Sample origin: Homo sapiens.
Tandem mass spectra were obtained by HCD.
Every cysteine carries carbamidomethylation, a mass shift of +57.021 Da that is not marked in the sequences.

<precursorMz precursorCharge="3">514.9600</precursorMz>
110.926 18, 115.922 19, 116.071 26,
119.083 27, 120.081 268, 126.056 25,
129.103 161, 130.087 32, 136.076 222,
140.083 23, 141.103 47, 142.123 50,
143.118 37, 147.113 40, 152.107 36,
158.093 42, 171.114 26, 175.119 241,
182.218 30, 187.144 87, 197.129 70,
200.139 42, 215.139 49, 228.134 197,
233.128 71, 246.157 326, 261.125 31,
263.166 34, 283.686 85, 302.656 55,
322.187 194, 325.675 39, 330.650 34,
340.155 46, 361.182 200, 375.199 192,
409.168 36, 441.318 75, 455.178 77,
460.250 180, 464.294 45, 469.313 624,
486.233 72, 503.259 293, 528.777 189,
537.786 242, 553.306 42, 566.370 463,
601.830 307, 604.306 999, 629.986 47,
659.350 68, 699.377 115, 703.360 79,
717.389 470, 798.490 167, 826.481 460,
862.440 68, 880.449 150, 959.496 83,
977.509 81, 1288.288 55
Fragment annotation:
mz,ion
175.12,y1
246.16,y2
375.20,y3
503.26,y4
604.31,y5
302.66,y5^2
717.39,y6
880.45,y7
977.51,y8
537.79,y9^2
469.31,b4
566.37,b5
283.69,b5^2
826.48,b7
158.09,y1-17
486.23,y4-17
699.38,y6-18
862.44,y7-18
959.50,y8-18
528.78,y9-18^2
441.32,a4
798.49,a7
187.14,internal LT-28
197.13,internal LT-18
200.14,internal LN-28
215.14,internal LT
228.13,internal LN
233.13,internal PY-28
261.13,internal PY
136.08,Imm-Y
Interpretation: KLNLPPYLTQEAR
Match confidence: high, 99%
Elemental formula: C70H115N19O20
Calculated monoisotopic mass: 1541.8566 Da
Share of listed intensity explained: 73%
Precursor neutral mass: 1541.858 Da
Order taken from the database: K1-L4